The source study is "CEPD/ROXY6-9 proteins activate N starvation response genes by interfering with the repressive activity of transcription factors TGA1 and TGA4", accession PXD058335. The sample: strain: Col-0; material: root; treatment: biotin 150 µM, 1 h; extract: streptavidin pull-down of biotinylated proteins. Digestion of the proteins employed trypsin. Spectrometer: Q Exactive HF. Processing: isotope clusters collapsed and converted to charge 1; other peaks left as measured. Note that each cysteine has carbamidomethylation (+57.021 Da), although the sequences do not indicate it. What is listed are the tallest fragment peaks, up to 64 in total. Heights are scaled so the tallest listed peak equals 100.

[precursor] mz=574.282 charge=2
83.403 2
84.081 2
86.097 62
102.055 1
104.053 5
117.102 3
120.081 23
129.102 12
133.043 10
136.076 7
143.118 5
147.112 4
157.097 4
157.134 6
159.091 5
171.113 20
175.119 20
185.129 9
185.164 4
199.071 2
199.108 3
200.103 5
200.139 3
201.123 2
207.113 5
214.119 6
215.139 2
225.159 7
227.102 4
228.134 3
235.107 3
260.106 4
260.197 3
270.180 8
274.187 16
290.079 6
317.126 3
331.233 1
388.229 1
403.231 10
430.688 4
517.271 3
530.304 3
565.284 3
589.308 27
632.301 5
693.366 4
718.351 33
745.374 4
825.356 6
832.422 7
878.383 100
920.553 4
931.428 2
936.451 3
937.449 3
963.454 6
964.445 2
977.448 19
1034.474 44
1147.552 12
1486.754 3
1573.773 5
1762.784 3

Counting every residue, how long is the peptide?
9 residues.

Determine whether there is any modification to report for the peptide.
Nope.

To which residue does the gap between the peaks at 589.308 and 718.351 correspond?
Peak-to-peak difference 129.043; matches glutamate (E), residue mass 129.043.

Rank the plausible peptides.
LGVCEWEVR [0.99]

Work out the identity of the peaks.
86.10 = immonium L/I; 102.06 = immonium E; 129.10 = int. GV-CO; 133.04 = immonium C(cam); 143.12 = a2; 157.10 = int. GV; 159.09 = immonium W; 171.11 = b2; 175.12 = y1; 260.11 = int. VC; 270.18 = b3; 274.19 = y2; 290.08 = int. CE; 317.13 = int. GVC; 403.23 = y3; 430.69 = y6-H2O^2; 589.31 = y4; 718.35 = y5; 878.38 = y6; 977.45 = y7; 1034.47 = y8; 1147.55 = prec

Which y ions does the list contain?
y1, y2, y3, y4, y5, y6, y7 and y8.